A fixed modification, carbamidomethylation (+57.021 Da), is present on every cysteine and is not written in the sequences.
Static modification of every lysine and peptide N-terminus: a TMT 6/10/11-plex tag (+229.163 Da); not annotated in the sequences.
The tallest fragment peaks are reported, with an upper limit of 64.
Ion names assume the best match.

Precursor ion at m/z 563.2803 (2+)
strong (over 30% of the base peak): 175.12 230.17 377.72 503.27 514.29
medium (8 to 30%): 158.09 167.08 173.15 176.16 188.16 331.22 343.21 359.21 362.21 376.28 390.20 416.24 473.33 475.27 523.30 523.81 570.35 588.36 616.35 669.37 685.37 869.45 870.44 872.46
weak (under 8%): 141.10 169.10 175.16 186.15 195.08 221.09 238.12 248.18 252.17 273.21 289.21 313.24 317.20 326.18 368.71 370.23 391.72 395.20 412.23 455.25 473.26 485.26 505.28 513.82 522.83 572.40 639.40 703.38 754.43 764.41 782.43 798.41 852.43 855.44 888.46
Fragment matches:
intact tag 230.17
precursor-H3PO4 2+ 514.29
y1 175.12
b3 503.27
y3 343.21
b5-H3PO4 685.37
y7-H3PO4 669.37
y1-NH3 158.09
b1 359.21
b2 416.24
a3 475.27
a1 331.22
b4 616.35
a4 588.36
y3-NH3 326.18
b3-H2O 485.26
b6-H3PO4 782.43
y4-H3PO4 412.23
Proposed peptide: EGSLS[+79.9663]PAR (very strong)
PTMs: phosphorylation on S5 | Theoretical neutral mass: 1124.5430 Da | Mass error: +2.7 ppm | Explained intensity: 51% | Backbone bonds with an ion: 6 of 7 | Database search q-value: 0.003 | Species: Mus musculus | Order taken from the database: P6-A7

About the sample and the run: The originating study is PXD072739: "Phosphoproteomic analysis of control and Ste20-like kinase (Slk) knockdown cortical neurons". organism=Mus musculus. The sample: material: cultured cortical neurons; time: 14-15 days in vitro; medium: Basal Medium Eagle with B-27, FBS, glucose, L-glutamine; extract: phosphopeptide enrichment; mixed conditions: control vector (channels 126-128C) and Slk knockdown shRNA (channels 129N-131). The peptides result from digestion with trypsin. MS instrument: Q Exactive | fragmentation: HCD.